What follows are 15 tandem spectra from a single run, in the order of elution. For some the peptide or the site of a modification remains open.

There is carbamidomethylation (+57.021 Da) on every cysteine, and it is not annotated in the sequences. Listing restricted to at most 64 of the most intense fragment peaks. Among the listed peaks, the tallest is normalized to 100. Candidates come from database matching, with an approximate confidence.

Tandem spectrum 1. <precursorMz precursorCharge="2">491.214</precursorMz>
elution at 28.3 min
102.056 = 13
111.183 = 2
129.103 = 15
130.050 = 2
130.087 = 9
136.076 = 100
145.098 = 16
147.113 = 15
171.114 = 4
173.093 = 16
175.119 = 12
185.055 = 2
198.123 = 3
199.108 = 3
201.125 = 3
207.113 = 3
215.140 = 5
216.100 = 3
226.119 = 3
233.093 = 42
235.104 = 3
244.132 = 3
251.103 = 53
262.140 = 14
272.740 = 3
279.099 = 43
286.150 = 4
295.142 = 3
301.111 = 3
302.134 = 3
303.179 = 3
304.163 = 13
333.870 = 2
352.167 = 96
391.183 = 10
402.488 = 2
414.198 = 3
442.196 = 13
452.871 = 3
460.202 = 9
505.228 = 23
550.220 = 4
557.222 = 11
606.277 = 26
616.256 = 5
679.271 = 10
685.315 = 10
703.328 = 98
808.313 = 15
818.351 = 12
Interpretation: YDPTNEN(deam)K (secure, 99%)
Molecular formula: C41H60N10O18; Species: Homo sapiens
What each peak is: imm. E = 102.06; y1-18 = 129.10; y1-17 = 130.09; imm. Y = 136.08; y1 = 147.11; internal-PT-28 = 171.11; internal-PT = 199.11; internal-TN = 216.10; y2-18 = 244.13; a2 = 251.10; y2 = 262.14; b2 = 279.10; y6^2+ = 352.17; y3 = 391.18; internal-PTNE = 442.20; y4 = 505.23; internal-PTNEN(deam) = 557.22; y5 = 606.28; y6-18 = 685.32; y6 = 703.33; y7 = 818.35

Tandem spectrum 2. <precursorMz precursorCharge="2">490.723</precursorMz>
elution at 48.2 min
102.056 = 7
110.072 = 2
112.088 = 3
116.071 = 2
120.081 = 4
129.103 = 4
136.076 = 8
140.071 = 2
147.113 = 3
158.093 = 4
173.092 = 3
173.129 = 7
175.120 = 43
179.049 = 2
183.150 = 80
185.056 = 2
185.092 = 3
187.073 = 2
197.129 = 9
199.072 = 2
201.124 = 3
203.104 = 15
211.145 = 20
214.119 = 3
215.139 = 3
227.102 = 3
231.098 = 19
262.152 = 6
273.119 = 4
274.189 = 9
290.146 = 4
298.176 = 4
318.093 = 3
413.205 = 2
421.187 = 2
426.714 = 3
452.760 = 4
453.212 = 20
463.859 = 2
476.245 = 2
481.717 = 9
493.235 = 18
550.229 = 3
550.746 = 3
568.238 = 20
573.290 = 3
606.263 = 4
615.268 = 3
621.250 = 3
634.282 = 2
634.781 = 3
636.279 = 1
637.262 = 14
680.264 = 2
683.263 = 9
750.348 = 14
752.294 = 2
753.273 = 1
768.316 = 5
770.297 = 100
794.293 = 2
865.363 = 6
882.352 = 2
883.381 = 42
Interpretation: PLSDDYDR (secure, 99%)
Molecular formula: C41H61N11O17; Species: Homo sapiens
What each peak is: imm. R-17 = 112.09; imm. Y = 136.08; y1-17 = 158.09; internal-LS-28 = 173.13; y1 = 175.12; a2 = 183.15; internal-LS = 201.12; b2 = 211.15; y2-17 = 273.12; y2 = 290.15; b3 = 298.18; internal-SDD = 318.09; b4 = 413.21; y3 = 453.21; parent-18^2+ = 481.72; y4-18 = 550.23; y4 = 568.24; y5 = 683.26; y6-18 = 752.29; y6-17 = 753.27; y6 = 770.30; y7-18 = 865.36; y7 = 883.38

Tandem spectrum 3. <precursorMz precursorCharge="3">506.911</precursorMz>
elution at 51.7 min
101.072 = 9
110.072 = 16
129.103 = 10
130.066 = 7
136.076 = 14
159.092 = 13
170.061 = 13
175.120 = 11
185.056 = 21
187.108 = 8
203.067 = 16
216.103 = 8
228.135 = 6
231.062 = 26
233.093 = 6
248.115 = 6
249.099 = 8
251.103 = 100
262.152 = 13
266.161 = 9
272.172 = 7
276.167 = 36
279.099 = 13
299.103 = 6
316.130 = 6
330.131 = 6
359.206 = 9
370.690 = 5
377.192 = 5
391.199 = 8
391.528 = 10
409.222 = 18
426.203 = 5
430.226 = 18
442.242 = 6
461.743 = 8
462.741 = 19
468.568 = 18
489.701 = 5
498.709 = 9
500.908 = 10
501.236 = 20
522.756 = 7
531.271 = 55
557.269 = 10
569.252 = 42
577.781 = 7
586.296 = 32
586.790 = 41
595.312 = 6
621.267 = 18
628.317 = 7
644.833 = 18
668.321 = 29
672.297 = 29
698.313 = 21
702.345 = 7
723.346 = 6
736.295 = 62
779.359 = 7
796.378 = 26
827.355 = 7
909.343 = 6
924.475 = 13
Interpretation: DDVQHKQVCFSR (secure, 99%)
Molecular formula: C63H99N21O21S; Species: Homo sapiens
What each peak is: imm. Q = 101.07; imm. H = 110.07; y1 = 175.12; a2 = 203.07; internal-VQ = 228.14; b2 = 231.06; y2 = 262.15; internal-HK = 266.16; b3 = 330.13; y3 = 409.22; b7^2+ = 426.20; y10^3+ = 430.23; y7^2+ = 462.74; y11^3+ = 468.57; parent-18^3+ = 500.91; parent-17^3+ = 501.24; y8-17^2+ = 522.76; y8^2+ = 531.27; y4 = 569.25; y9-18^2+ = 586.30; y9-17^2+ = 586.79; y10^2+ = 644.83; y5 = 668.32; y11^2+ = 702.35; b6 = 723.35; y6-17 = 779.36; y6 = 796.38; y7 = 924.48

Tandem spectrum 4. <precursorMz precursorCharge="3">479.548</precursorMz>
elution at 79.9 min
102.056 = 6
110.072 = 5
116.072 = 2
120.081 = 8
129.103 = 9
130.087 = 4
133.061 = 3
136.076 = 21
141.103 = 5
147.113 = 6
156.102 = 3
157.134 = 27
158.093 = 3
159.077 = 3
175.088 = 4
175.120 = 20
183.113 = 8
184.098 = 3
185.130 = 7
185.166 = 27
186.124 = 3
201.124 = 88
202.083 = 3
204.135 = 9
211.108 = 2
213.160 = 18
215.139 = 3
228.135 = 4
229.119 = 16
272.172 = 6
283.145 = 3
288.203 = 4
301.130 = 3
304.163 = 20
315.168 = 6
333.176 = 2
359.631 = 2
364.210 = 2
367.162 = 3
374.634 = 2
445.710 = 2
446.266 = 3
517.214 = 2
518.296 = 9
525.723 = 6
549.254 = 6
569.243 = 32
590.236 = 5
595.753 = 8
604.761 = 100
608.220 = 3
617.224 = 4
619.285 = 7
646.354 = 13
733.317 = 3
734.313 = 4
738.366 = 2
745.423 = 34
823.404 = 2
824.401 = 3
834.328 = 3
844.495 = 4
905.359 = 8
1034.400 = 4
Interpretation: DLASCRDWEER (secure, 99%)
Molecular formula: C58H89N19O22S; Species: Homo sapiens
What each peak is: imm. E = 102.06; internal-LA-28 = 157.13; y1-17 = 158.09; internal-AS = 159.08; y1 = 175.12; internal-LA = 185.13; a2 = 201.12; b2-18 = 211.11; b2 = 229.12; y2 = 304.16; y6^2+ = 445.71; y7-17^2+ = 517.21; y7^2+ = 525.72; y8^2+ = 569.24; y9-18^2+ = 595.75; y9^2+ = 604.76; y4 = 619.29; y5 = 734.31

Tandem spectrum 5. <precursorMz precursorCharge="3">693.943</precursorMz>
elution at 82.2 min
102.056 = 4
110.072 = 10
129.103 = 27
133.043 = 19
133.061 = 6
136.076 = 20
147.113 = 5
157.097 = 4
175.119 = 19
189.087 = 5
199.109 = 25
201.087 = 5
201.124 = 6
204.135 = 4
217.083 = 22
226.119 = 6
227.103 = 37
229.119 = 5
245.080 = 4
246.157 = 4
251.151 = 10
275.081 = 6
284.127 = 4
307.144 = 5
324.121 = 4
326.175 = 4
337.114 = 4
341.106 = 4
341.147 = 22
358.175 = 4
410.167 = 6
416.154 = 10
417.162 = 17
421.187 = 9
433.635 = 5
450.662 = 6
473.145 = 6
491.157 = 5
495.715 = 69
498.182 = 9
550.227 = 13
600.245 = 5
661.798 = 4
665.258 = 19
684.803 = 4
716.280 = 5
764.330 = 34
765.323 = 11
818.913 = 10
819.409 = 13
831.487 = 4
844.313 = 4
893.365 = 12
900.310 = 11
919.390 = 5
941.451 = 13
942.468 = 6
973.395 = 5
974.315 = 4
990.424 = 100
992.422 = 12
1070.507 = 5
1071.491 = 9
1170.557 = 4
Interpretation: ESCNPQDCVPEVDENCK (secure, 99%)
Molecular formula: C80H126N24O35S3; Species: Homo sapiens
What each peak is: a1 = 102.06; y1-18 = 129.10; imm. C(cam) = 133.04; y1 = 147.11; a2 = 189.09; internal-PE-28 = 199.11; internal-EV-28 = 201.12; b2 = 217.08; internal-PQ = 226.12; internal-PE = 227.10; internal-EV = 229.12; internal-DE = 245.08; internal-CN = 275.08; y2 = 307.14; internal-VPE = 326.18; internal-PQD = 341.15; y3 = 421.19; b4-18 = 473.15; b4 = 491.16; y8^2+ = 495.72; y4 = 550.23; internal-PQDCV = 600.25; y5 = 665.26; y6 = 764.33; y7 = 893.37; y8-17 = 973.40; y8 = 990.42

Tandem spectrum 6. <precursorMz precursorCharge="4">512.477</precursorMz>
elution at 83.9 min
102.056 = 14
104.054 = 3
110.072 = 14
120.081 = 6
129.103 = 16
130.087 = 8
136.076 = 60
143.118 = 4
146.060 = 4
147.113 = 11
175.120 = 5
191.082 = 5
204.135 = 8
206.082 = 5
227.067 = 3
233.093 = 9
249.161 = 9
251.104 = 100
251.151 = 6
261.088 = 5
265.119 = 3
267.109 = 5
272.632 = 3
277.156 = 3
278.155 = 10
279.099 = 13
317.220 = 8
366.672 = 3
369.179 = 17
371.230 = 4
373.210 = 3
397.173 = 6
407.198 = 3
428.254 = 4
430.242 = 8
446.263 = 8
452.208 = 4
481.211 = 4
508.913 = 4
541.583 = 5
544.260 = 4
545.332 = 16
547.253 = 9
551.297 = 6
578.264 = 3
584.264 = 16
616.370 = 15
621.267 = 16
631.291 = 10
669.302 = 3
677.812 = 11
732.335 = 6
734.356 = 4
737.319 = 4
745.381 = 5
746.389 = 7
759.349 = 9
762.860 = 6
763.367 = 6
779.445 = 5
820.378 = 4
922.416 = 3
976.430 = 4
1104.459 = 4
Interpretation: DYEDGILHENETSHEMK (secure, 99%)
Molecular formula: C85H127N23O34S; Species: Homo sapiens
What each peak is: imm. E = 102.06; imm. M = 104.05; imm. H = 110.07; y1-18 = 129.10; y1-17 = 130.09; imm. Y = 136.08; y1 = 147.11; a2 = 251.10; internal-LH = 251.15; b2-18 = 261.09; internal-HE = 267.11; y4^2+ = 272.63; y2 = 278.16; b2 = 279.10; y6^2+ = 366.67; y3 = 407.20; y11^3+ = 452.21; y13^3+ = 508.91; y4 = 544.26; y14^3+ = 547.25; y10^2+ = 621.27; y5 = 631.29; y11-17^2+ = 669.30; y11^2+ = 677.81; y6 = 732.34; y12^2+ = 734.36; y13^2+ = 762.86; y13^2+ iso1 = 763.37; y14^2+ = 820.38; y9 = 1104.46

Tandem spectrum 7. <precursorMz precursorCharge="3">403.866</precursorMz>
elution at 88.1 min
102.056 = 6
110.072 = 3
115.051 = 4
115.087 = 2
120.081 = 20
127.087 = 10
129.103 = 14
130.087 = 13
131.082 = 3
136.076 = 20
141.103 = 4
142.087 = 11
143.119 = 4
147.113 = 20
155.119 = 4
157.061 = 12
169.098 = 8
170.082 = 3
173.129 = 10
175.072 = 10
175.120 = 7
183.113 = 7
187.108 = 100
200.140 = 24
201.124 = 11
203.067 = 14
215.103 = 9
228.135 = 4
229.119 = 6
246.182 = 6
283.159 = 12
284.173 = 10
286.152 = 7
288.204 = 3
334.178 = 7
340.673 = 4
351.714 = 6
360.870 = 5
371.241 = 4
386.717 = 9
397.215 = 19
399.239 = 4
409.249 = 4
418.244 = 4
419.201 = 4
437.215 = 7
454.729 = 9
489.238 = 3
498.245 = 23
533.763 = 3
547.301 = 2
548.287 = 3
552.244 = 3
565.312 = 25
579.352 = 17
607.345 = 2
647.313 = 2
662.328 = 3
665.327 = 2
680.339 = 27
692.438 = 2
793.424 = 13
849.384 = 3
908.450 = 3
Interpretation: DVSDLDFRDK (secure, 99%)
Molecular formula: C51H80N14O20; Species: Homo sapiens
What each peak is: imm. F = 120.08; y1-18 = 129.10; y1-17 = 130.09; y1 = 147.11; internal-SD-28 = 175.07; a2 = 187.11; internal-DL-28 = 201.12; internal-SD = 203.07; b2 = 215.10; internal-DL = 229.12; y4^2+ = 283.16; y5^2+ = 340.67; y6^2+ = 397.22; y3 = 418.24; y7^2+ = 454.73; y8-18^2+ = 489.24; y8^2+ = 498.25; y4-18 = 547.30; y4-17 = 548.29; y4 = 565.31; y5-18 = 662.33; y5 = 680.34; y6 = 793.42; y7 = 908.45

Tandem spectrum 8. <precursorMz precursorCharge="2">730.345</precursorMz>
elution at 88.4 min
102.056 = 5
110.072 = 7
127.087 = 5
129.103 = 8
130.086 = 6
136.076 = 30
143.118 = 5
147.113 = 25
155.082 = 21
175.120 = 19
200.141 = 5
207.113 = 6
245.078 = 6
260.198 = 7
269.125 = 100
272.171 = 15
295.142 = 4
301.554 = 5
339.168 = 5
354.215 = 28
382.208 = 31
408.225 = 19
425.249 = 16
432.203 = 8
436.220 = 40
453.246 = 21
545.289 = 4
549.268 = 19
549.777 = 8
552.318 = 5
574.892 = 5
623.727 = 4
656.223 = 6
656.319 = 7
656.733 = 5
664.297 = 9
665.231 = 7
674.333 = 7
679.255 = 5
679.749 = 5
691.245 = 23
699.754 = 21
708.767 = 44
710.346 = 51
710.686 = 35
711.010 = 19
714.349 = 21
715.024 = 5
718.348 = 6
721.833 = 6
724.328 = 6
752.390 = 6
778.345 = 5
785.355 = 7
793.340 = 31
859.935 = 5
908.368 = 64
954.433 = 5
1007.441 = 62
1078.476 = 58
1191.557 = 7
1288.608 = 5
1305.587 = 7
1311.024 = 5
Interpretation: PGNLAVN(deam)EDCELK (secure, 99%)
Molecular formula: C60H98N16O24S
What each peak is: imm. E = 102.06; a2 = 127.09; y1-18 = 129.10; y1-17 = 130.09; y1 = 147.11; b2 = 155.08; internal-N(deam)E = 245.08; y2 = 260.20; b3 = 269.13; a4 = 354.22; b4 = 382.21; a5 = 425.25; b5-17 = 436.22; b5 = 453.25; y4 = 549.27; b6 = 552.32; y5 = 664.30; parent-17^2+ = 721.83; y6 = 793.34; y7 = 908.37; y8 = 1007.44; y9 = 1078.48; y10 = 1191.56; y11 = 1305.59

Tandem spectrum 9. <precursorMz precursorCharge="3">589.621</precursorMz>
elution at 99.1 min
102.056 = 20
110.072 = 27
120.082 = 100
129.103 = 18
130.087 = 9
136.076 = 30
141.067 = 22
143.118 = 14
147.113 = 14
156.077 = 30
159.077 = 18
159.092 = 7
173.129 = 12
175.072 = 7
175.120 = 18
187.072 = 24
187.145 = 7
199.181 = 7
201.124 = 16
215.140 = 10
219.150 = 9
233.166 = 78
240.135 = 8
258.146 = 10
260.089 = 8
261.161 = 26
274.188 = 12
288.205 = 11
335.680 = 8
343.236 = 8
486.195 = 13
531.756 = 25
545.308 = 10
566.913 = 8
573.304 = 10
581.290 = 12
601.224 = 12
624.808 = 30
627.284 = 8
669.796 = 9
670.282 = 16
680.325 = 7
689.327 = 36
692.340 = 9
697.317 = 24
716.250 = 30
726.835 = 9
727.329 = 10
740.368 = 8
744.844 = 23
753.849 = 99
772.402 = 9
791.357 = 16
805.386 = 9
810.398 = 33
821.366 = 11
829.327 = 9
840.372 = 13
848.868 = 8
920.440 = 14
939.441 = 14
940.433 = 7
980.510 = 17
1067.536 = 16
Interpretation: FLEESVSMSPEERAR (secure, 99%)
Molecular formula: C74H119N21O27S; Species: Homo sapiens
What each peak is: imm. E = 102.06; imm. F = 120.08; y1 = 175.12; a2 = 233.17; b2 = 261.16; y9^2+ = 531.76; y10^2+ = 581.29; y11^2+ = 624.81; y12-18^2+ = 680.33; y12^2+ = 689.33; y6-17 = 740.37; y13-18^2+ = 744.84; y13^2+ = 753.85; y14^2+ = 810.40

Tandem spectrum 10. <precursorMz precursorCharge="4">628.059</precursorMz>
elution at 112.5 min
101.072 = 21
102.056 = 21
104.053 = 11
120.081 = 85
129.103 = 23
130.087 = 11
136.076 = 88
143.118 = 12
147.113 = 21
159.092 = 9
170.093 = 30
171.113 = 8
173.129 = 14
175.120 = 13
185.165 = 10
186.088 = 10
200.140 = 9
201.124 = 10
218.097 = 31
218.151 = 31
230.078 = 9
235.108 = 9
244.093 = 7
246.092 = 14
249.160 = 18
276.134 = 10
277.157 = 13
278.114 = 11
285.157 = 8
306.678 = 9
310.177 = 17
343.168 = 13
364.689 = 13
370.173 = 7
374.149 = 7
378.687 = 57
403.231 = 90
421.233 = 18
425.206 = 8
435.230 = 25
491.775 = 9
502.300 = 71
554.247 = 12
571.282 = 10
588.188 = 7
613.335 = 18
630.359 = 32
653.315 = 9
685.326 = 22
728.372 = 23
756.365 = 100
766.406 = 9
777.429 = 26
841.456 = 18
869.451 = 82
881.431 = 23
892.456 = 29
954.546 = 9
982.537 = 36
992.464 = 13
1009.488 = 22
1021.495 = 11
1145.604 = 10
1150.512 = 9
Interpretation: TSRPENAIIYNN(deam)NEDFQVGQAK (outside chance, 35%) or TSRPENAIIYNNN(deam)EDFQVGQAK (outside chance, 30%) or TSRPENAIIYN(deam)NNEDFQVGQAK (outside chance, 30%) or TSRPENAIIYNNNEDFQVGQAK isolated at M+1 (outside chance, 5%)
Species: Homo sapiens
What each peak is for the leading candidate: imm. Q = 101.07; imm. E = 102.06; imm. F = 120.08; y1-18 = 129.10; y1-17 = 130.09; imm. Y = 136.08; y1 = 147.11; internal-NA = 186.09; y2-18 = 200.14; y2-17 = 201.12; y2 = 218.15; internal-NN(deam) = 230.08; internal-EN = 244.09; internal-IY-28 = 249.16; internal-FQ = 276.13; internal-IY = 277.16; internal-YN = 278.11; internal-QVG = 285.16; b6^2+ = 343.17; b7-17^2+ = 370.17; b7^2+ = 378.69; y4 = 403.23; b8^2+ = 435.23; b9^2+ = 491.78; y5 = 502.30; b5 = 571.28; y6-17 = 613.34; y6 = 630.36; b6 = 685.33; a7 = 728.37; b7 = 756.37; y7 = 777.43; a8 = 841.46; b8 = 869.45; y8 = 892.46; a9 = 954.55; b9 = 982.54; y9 = 1021.50; b10 = 1145.60

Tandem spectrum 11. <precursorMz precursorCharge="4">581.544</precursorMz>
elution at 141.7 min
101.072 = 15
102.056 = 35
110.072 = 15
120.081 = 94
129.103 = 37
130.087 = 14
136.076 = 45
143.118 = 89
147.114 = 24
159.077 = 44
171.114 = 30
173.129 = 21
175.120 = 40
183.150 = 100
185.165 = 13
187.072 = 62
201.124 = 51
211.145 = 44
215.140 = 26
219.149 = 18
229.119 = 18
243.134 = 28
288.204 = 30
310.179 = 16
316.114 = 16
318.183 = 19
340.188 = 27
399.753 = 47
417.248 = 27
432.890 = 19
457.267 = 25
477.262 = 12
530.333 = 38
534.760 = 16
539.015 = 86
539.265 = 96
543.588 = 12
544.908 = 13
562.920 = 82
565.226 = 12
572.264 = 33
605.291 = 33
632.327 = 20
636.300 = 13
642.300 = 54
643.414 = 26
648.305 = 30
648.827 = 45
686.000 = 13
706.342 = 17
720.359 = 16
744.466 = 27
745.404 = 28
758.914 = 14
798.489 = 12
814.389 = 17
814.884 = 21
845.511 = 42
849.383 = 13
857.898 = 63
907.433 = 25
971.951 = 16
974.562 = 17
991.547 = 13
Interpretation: GLPLEVSSEDHMDDGSPIRLR (secure, 99%)
Molecular formula: C97H159N29O35S; Species: Homo sapiens
What each peak is: imm. E = 102.06; imm. H = 110.07; a2 = 143.12; b2 = 171.11; y1 = 175.12; y2 = 288.20; internal-PLE = 340.19; y7^2+ = 399.75; y11^3+ = 432.89; y8^2+ = 457.27; y19^4+ = 539.02; y19^4+ iso1 = 539.27; y15^3+ = 572.26; y16^3+ = 605.29; b12^2+ = 648.31; y11^2+ = 648.83; y18^3+ = 686.00; y12^2+ = 706.34; y14^2+ = 814.39; y14^2+ iso1 = 814.88; y15-17^2+ = 849.38; y15^2+ = 857.90; y16^2+ = 907.43; y17^2+ = 971.95

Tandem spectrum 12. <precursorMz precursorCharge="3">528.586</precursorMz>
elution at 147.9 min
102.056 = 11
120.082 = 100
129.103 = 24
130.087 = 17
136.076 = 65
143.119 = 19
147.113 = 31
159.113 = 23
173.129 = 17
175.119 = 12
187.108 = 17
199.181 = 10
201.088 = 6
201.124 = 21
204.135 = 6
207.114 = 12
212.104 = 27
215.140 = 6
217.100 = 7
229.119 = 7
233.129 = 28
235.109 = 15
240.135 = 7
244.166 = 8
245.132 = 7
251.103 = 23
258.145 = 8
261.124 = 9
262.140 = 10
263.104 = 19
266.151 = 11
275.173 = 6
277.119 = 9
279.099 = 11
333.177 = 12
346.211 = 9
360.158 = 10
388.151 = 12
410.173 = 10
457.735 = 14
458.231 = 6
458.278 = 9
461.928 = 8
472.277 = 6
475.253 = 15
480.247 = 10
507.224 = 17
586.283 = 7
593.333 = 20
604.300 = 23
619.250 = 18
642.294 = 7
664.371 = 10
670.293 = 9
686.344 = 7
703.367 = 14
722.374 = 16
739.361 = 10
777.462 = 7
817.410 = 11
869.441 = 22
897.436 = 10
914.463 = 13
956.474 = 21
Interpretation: FDFPYPNVEEAQK (secure, 99%)
Molecular formula: C74H102N16O23; Species: Homo sapiens
What each peak is: imm. E = 102.06; imm. F = 120.08; y1-18 = 129.10; y1-17 = 130.09; imm. Y = 136.08; y1 = 147.11; internal-EA = 201.09; internal-VE-28 = 201.12; internal-PN = 212.10; internal-VE = 229.12; internal-PY-28 = 233.13; a2 = 235.11; internal-FP = 245.13; y2-17 = 258.15; internal-PY = 261.12; b2 = 263.10; y2 = 275.17; y3 = 346.21; internal-DFP = 360.16; b3 = 410.17; y8^2+ = 457.74; y4-17 = 458.23; y4 = 475.25; b4 = 507.22; y5-18 = 586.28; y5 = 604.30; a5 = 642.29; b5 = 670.29; y6-17 = 686.34; y6 = 703.37; y7 = 817.41; y8-17 = 897.44; y8 = 914.46

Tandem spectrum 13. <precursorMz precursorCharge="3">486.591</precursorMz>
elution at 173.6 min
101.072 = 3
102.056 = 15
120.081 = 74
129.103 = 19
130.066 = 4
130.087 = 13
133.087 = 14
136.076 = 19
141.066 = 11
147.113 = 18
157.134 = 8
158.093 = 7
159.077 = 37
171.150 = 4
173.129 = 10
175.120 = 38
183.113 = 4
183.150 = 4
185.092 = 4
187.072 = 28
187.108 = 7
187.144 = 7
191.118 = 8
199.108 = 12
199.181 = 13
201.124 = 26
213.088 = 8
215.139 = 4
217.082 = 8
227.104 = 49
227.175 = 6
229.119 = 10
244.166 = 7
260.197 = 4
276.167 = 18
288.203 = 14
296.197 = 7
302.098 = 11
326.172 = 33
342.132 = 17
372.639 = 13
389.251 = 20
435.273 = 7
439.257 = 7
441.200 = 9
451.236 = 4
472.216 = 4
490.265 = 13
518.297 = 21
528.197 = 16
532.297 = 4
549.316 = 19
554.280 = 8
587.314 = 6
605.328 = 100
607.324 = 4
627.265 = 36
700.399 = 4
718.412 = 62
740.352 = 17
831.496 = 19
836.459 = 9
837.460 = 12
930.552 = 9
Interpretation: DADPEVLLSETIR (secure, 99%)
Molecular formula: C62H104N16O24; Species: Homo sapiens
What each peak is: imm. E = 102.06; y1-17 = 158.09; a2 = 159.08; internal-LS-28 = 173.13; y1 = 175.12; internal-LS-18 = 183.11; internal-DP-28 = 185.09; b2 = 187.07; internal-TI-28 = 187.14; internal-PE-28 = 199.11; internal-LL-28 = 199.18; internal-LS = 201.12; internal-DP = 213.09; internal-TI = 215.14; internal-SE = 217.08; internal-PE = 227.10; internal-LL = 227.18; internal-EV = 229.12; y2 = 288.20; b3 = 302.10; internal-PEV = 326.17; internal-DPE = 342.13; y3 = 389.25; internal-PEVL = 439.26; internal-DPEV = 441.20; y4 = 518.30; b5 = 528.20; y5-18 = 587.31; y5 = 605.33; b6 = 627.27; y6-18 = 700.40; y6 = 718.41; b7 = 740.35; y7 = 831.50; y8 = 930.55

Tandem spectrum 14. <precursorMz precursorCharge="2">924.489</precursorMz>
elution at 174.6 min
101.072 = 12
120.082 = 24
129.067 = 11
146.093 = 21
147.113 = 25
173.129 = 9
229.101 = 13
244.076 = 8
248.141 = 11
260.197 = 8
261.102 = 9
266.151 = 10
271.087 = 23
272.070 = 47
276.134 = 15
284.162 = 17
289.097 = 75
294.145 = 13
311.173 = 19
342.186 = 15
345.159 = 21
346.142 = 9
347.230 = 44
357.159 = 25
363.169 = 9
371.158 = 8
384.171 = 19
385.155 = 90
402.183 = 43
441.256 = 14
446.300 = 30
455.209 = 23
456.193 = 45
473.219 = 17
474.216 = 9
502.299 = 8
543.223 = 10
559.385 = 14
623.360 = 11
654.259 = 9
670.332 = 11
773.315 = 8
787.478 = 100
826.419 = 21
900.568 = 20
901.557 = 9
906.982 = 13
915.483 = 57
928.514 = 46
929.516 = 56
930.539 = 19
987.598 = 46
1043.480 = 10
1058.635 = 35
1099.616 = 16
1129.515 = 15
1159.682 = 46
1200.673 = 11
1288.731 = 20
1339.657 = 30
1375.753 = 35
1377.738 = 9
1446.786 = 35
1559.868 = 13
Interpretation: QCIASETASLPMIVSIK (secure, 99%)
Molecular formula: C79H138N20O26S2; Species: Homo sapiens
What each peak is: a1 = 101.07; y1 = 147.11; internal-PM = 229.10; y2 = 260.20; a2 = 261.10; b2-18 = 271.09; b2-17 = 272.07; b2 = 289.10; internal-LPM = 342.19; internal-CIA = 345.16; y3 = 347.23; b3-18 = 384.17; b3-17 = 385.16; b3 = 402.18; internal-PMIV = 441.26; y4 = 446.30; b4-18 = 455.21; b4-17 = 456.19; b4 = 473.22; b5-17 = 543.22; y5 = 559.39; b7-17 = 773.32; y7 = 787.48; y8 = 900.57; parent-18^2+ = 915.48; y9 = 987.60; b10-18 = 1043.48; y10 = 1058.64; y11 = 1159.68; y12 = 1288.73; y13 = 1375.75; y14 = 1446.79; y15 = 1559.87

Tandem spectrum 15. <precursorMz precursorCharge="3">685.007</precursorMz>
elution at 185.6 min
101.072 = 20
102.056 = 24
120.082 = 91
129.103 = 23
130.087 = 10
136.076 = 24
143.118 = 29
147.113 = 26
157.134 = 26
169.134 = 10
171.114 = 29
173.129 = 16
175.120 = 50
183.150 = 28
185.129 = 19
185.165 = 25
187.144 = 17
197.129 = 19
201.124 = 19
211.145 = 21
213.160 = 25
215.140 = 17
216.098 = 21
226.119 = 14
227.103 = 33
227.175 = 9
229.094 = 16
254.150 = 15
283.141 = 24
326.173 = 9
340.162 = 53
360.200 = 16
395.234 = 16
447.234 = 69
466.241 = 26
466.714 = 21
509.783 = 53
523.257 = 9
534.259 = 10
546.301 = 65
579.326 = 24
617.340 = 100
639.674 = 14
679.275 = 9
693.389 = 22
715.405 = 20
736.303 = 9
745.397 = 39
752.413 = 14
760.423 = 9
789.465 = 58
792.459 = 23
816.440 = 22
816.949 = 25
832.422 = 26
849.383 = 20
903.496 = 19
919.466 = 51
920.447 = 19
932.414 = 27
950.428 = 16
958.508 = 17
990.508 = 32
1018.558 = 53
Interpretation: LGN(deam)DFMGITLASSQAVSNAR (secure, 99%)
Molecular formula: C86H141N25O31S; Species: Homo sapiens
What each peak is: imm. Q = 101.07; imm. F = 120.08; a2 = 143.12; b2 = 171.11; y1 = 175.12; y3 = 360.20; y4 = 447.23; y5 = 546.30; y6 = 617.34; b6 = 679.28; b7 = 736.30; y7 = 745.40; y8 = 832.42; b8 = 849.38; y9 = 919.47; b9-18 = 932.41; b9 = 950.43; y10 = 990.51

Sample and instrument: The sample is from Homo sapiens. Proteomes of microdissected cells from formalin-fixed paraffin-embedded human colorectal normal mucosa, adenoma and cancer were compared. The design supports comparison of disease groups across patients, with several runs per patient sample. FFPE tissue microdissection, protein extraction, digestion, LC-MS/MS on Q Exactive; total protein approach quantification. Experimental condition: material: colorectal tissue, microdissected cells (FFPE); clinical group: adenoma. Protein digestion was performed with trypsin. Spectra were acquired by HCD fragmentation.